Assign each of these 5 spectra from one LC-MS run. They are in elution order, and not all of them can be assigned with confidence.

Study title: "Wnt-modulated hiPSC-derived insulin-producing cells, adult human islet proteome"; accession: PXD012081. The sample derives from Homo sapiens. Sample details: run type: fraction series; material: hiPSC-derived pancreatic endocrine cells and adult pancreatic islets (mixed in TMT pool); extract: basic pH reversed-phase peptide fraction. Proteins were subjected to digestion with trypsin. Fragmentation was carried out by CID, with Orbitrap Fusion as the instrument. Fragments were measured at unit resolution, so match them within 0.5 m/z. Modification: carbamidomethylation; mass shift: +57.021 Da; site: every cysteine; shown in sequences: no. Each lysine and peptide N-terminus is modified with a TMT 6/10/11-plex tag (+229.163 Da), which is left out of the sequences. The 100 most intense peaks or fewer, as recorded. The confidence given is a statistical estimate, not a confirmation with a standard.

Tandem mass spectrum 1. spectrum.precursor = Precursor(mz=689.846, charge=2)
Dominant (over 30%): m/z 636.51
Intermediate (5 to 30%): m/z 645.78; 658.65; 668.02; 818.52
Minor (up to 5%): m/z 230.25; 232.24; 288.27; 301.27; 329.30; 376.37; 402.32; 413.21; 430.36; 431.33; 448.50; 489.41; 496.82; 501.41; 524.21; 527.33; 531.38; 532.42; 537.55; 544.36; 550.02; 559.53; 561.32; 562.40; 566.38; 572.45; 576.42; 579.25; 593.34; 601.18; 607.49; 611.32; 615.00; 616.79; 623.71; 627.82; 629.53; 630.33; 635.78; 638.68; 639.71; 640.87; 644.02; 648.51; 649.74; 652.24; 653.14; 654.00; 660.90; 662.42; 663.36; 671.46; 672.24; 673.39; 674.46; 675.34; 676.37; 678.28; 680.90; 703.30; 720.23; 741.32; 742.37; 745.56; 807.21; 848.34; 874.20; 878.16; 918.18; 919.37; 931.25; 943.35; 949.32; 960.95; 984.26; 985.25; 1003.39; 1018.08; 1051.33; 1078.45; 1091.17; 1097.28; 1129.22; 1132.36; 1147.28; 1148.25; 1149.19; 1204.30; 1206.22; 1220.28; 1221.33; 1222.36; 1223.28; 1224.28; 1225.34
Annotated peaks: 561.32 y5, 562.40 y5 isotope, 680.90 p-H2O 2+, 818.52 b6
Peptide call: AEAAMDISEGR (confidence 55%)

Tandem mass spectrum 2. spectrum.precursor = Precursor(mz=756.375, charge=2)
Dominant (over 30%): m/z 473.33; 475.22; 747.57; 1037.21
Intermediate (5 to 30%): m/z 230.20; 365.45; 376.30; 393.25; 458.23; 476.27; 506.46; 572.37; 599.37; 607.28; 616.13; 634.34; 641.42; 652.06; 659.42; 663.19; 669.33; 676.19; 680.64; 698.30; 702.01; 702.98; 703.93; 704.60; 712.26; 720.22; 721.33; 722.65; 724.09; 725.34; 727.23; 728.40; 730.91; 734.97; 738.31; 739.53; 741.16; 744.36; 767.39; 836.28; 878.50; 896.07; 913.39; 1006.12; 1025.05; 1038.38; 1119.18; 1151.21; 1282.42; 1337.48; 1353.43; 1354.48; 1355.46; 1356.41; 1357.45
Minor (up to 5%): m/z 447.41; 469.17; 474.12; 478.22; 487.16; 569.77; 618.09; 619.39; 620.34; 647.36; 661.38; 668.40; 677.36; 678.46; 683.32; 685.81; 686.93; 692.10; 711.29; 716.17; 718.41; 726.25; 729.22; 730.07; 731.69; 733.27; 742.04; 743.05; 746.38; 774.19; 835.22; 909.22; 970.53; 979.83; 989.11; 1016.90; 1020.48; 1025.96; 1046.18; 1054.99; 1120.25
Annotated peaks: 393.25 b1, 458.23 y3-NH3, 475.22 y3, 476.27 y3 isotope, 478.22 a2, 506.46 b2, 572.37 y4-H2O, 634.34 b3, 721.33 b4, 747.57 p-H2O 2+, 774.19 y6-NH3, 878.50 y7, 1020.48 b7-NH3, 1037.21 b7, 1038.38 b7 isotope, 1337.48 b9
Peptide call: YLQSNSN(deam)NWR (confidence 75%) or YLQSN(deam)SNNWR (confidence 25%)
These differ only in where the modification sits.
Protein: E3 ubiquitin-protein ligase HUWE1 (HUWE1, Q7Z6Z7)
Residues: 1609-1618

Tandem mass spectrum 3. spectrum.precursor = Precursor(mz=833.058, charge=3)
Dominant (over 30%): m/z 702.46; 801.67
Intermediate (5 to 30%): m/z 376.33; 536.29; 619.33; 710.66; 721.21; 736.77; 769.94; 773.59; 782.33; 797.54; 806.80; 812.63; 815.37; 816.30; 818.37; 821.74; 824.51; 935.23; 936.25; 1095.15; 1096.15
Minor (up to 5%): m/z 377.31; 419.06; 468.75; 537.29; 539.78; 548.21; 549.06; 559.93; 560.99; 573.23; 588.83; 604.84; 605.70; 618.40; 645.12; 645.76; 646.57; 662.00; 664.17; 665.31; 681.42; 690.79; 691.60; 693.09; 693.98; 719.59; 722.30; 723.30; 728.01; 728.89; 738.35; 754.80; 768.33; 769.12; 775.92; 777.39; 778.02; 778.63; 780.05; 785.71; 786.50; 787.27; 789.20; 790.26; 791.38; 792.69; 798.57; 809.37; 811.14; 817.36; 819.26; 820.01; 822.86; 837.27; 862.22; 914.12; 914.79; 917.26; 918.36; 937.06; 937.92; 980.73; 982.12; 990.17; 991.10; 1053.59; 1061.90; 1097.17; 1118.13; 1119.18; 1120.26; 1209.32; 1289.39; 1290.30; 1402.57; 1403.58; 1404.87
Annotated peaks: 376.33 y1, 377.31 y1 isotope, 536.29 y2, 573.23 b3, 664.17 y3, 665.31 y3 isotope, 721.21 y4, 722.30 y4 isotope, 773.59 b11-NH3 2+, 862.22 b5, 935.23 y6, 936.25 y6 isotope, 1289.39 b9, 1290.30 b9 isotope, 1402.57 b10
Peptide call: DIDECQQGNLCVN(deam)GQCK (confidence 85%)
Intensity explained: 13%
Protein: Latent-transforming growth factor beta-binding protein 1 (LTBP1, Q14766)
Residues: 1079-1095

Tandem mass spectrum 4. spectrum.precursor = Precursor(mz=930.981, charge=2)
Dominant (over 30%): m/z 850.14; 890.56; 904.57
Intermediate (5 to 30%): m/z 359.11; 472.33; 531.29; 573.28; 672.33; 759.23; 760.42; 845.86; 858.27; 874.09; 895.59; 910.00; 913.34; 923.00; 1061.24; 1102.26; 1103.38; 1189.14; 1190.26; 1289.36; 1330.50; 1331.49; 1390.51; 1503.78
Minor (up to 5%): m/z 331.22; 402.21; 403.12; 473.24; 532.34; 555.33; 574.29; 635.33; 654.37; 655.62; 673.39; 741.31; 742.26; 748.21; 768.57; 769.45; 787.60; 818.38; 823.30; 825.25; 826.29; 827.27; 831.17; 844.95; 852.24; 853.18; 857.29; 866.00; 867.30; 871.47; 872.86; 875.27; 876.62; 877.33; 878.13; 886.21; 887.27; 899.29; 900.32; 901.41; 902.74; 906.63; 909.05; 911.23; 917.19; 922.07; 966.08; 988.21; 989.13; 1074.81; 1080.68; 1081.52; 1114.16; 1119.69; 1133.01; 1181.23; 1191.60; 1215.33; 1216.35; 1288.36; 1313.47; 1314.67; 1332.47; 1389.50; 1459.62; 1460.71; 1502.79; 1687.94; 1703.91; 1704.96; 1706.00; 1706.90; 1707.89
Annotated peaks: 359.11 b1, 402.21 y4, 472.33 b2, 473.24 b2 isotope, 531.29 y5, 532.34 y5 isotope, 555.33 b3-H2O, 573.28 b3, 654.37 b4-H2O, 672.33 b4, 673.39 b4 isotope, 759.23 y7 or b5, 857.29 y8-NH3, 988.21 y9, 989.13 y9 isotope, 1102.26 y10 or b8, 1189.14 y11, 1288.36 y12, 1313.47 b10-NH3, 1330.50 b10, 1389.50 y13, 1459.62 b11
Peptide call: ELTVSNNDIN(deam)EAGVR (confidence 50%) or ELTVSN(deam)NDINEAGVR (confidence 40%) or ELTVSNN(deam)DINEAGVR (confidence 5%)
These differ only in where the modification sits.
Protein: Ribonuclease inhibitor (RNH1, P13489)
Residues: 174-188

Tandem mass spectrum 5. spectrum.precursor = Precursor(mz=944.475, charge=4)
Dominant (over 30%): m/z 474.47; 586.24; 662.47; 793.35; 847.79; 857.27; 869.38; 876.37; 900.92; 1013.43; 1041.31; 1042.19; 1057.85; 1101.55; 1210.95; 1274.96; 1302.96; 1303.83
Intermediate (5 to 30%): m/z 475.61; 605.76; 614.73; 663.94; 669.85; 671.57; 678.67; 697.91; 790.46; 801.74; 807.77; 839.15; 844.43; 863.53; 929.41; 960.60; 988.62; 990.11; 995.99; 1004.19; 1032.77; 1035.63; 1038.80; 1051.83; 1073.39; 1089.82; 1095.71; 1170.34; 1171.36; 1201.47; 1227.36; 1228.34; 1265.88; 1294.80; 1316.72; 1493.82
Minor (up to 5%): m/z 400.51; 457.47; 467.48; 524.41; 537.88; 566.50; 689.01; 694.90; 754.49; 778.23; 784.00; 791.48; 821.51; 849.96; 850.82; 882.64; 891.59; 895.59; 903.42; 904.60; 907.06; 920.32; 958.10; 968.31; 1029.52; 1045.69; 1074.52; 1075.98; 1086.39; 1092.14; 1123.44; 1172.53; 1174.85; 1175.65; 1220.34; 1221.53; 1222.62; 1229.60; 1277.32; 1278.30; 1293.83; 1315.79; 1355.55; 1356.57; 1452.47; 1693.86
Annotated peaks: 474.47 y4, 475.61 y4 isotope, 614.73 y12 2+ or b11 2+, 662.47 y6, 671.57 b5, 790.46 y7, 791.48 y7 isotope, 793.35 b12 2+, 857.27 b14 2+, 876.37 y18 2+, 900.92 b15 2+ or y27-H2O 3+, 903.42 y8, 929.41 b16 2+, 988.62 y21 2+, 1013.43 b18 2+, 1032.77 b19-H2O 2+, 1041.31 b19 2+, 1073.39 y10, 1074.52 y10 isotope, 1089.82 b20 2+, 1170.34 y11, 1171.36 y11 isotope, 1210.95 b23 2+, 1227.36 y12 or b11, 1274.96 y25 2+ or b24 2+, 1302.96 b25 2+, 1355.55 y13, 1356.57 y13 isotope, 1693.86 y17
Peptide call: GLP(ox)GTP(ox)GTDGP(ox)KGASGPAGPP(ox)GAQGPP(ox)GLQGMP(ox)GER (confidence 70%)